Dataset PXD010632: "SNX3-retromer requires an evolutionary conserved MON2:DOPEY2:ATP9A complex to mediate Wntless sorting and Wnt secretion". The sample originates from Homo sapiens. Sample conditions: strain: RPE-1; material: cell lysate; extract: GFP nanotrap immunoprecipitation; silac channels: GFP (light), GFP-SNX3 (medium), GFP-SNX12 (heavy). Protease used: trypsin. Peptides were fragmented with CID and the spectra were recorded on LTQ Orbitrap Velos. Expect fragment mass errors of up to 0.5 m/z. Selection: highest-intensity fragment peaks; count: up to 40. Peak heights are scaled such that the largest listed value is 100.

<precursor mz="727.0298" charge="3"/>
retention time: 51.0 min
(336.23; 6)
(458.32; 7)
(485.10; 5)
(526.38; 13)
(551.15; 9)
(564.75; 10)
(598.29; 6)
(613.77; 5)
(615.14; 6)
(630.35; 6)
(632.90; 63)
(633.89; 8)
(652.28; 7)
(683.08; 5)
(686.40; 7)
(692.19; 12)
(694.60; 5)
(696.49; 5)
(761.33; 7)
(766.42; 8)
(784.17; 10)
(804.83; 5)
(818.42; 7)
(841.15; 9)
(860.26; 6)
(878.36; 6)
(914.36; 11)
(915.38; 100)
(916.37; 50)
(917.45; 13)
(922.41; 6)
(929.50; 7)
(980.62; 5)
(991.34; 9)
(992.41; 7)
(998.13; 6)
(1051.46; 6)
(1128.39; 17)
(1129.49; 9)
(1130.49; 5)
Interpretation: YGDYNK(+8.01)EIHK(+8.01)PGYLANDR(+10.01) (99%)
Modified residues: a heavy SILAC label on K6, a heavy SILAC label on K10 and a heavy SILAC label on R18 | Precursor mass error: -1.3 ppm | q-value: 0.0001 | From protein: Radixin (RDX, P35241) | Location: 134-151
Annotated peaks: 485.10 is y4 | 598.29 is y5 | 761.33 is y6 | 818.42 is y7 | 915.38 is y8 | 458.32 is y8 2+ | 1051.46 is y9 | 526.38 is y9 2+ | 784.17 is y13 2+ | 841.15 is y14 2+ | 922.41 is y15 2+ | 336.23 is b3 | 878.36 is b7 | 991.34 is b8 | 1128.39 is b9 | 564.75 is b9 2+ | 632.90 is b10 2+ | 998.13 is b17 2+ | 860.26 is b7-H2O | 916.37 is y8 13C | 992.41 is b8 13C | 1129.49 is b9 13C